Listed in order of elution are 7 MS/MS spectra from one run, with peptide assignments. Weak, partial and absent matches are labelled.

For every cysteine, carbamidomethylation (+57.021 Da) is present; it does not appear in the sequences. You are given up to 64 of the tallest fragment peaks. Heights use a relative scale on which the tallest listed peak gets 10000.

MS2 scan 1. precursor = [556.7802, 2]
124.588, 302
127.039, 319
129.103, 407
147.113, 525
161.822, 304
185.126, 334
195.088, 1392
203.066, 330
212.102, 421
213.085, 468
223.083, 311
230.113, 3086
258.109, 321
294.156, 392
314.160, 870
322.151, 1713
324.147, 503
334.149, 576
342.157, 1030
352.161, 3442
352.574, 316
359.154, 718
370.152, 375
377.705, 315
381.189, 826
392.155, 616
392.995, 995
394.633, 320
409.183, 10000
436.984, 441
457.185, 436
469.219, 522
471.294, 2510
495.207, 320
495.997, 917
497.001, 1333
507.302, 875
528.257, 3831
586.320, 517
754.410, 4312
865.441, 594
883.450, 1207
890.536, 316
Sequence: TQEPADPNLK - 0.85 / other - 0.15
From protein: DNA, SC026 (AO090026000752, Q2UE59)
Explained peaks: 129.103 (y1-18), 147.113 (y1), 212.102 (b2-18), 213.085 (b2-17), 230.113 (b2), 359.154 (b3), 377.705 (y7^2), 471.294 (y4), 586.320 (y5), 754.410 (y7), 865.441 (y8-18), 883.450 (y8)

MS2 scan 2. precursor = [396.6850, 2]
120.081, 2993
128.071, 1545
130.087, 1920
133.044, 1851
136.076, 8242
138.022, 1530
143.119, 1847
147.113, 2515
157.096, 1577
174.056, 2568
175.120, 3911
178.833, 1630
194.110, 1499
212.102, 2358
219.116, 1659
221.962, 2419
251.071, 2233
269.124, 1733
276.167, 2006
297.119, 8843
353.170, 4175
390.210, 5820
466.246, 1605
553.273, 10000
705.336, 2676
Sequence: no reliable match

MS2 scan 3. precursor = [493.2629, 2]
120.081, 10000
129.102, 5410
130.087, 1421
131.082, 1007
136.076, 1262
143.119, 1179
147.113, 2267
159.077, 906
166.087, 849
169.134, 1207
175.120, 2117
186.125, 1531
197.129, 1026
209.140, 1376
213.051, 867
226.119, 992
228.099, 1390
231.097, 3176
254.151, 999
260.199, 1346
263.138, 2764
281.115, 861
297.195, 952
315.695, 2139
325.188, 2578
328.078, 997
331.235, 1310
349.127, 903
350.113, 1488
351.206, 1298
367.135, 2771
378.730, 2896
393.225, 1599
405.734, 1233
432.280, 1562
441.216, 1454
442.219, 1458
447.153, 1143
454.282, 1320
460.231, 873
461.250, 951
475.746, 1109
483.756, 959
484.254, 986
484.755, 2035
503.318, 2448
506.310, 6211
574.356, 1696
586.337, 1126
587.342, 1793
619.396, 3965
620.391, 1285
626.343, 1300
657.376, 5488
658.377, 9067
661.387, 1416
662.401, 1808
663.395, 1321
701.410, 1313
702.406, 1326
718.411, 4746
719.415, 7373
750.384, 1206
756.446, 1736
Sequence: DNHILFAR - 0.85 / other - 0.15
From protein: DNA, SC026 (AO090026000175, Q2UFK2)
Explained peaks: 120.081 (imm F), 175.120 (y1), 213.051 (b2-17), 349.127 (b3-18), 350.113 (b3-17), 367.135 (b3), 378.730 (y6^2), 393.225 (y3), 484.254 (precursor-18^2), 484.755 (precursor-17^2), 506.310 (y4), 619.396 (y5), 756.446 (y6)
Probably mixed in: FGKPVGAVGSAATALK, charge 3, m/z 491.95; its peaks: 147.113 (y1), 260.199 (y2), 331.235 (y3), 432.280 (y4), 503.318 (y5), 574.356 (y6), 586.337 (b6), 657.376 (b7), 661.387 (y7), 718.411 (y8)

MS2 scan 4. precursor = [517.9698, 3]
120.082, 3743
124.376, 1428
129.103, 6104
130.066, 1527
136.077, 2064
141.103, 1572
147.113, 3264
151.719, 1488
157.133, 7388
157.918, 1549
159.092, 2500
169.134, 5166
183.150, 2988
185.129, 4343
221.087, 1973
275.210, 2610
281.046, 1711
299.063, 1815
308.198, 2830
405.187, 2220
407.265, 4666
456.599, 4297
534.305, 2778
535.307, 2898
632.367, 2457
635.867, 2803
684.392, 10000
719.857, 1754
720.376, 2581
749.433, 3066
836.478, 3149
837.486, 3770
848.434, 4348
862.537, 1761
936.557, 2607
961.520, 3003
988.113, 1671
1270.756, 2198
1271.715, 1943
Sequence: LAPPLVITDDEIKK - 0.98
From protein: Ornithine aminotransferase (AO090023000628, Q2UH16)
Explained peaks: 129.103 (y1-18), 147.113 (y1), 157.133 (a2), 185.129 (b2), 275.210 (y2), 308.198 (internal PPL), 407.265 (internal PPLV), 456.599 (y12^3), 632.367 (y5), 635.867 (y11^2), 684.392 (y12^2), 848.434 (y7), 961.520 (y8)

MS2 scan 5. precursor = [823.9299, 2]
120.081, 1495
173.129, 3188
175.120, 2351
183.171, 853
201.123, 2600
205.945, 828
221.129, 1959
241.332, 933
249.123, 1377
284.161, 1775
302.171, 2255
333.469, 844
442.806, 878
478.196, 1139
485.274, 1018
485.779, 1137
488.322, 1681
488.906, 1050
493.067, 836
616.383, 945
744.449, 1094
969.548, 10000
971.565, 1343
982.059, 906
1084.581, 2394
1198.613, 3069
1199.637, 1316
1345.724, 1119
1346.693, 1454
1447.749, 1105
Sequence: none found

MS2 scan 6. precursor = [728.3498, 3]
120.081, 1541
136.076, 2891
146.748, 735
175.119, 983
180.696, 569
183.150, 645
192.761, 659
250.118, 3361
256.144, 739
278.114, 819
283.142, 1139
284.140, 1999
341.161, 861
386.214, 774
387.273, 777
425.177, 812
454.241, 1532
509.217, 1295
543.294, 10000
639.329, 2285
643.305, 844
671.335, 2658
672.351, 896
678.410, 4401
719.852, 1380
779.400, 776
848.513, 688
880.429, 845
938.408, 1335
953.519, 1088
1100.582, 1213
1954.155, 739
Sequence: no confident match

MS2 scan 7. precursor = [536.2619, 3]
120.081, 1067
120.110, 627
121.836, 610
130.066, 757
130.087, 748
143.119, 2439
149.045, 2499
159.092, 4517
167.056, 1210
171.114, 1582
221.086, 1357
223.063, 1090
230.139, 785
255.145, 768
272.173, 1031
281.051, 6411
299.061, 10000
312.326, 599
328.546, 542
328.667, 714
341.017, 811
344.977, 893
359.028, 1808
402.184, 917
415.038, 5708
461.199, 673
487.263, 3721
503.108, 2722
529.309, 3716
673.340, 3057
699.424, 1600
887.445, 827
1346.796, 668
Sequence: no reliable match

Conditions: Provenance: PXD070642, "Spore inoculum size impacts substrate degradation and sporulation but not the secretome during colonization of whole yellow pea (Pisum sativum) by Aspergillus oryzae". The study covers Lathyrus oleraceus and Aspergillus oryzae RIB40. Recorded for this sample: material: aqueous extract of colonized pea; time: 7 days; medium: whole yellow pea (solid-state fermentation). Proteins were cut into peptides with trypsin. Source instrument: Orbitrap Exploris 480.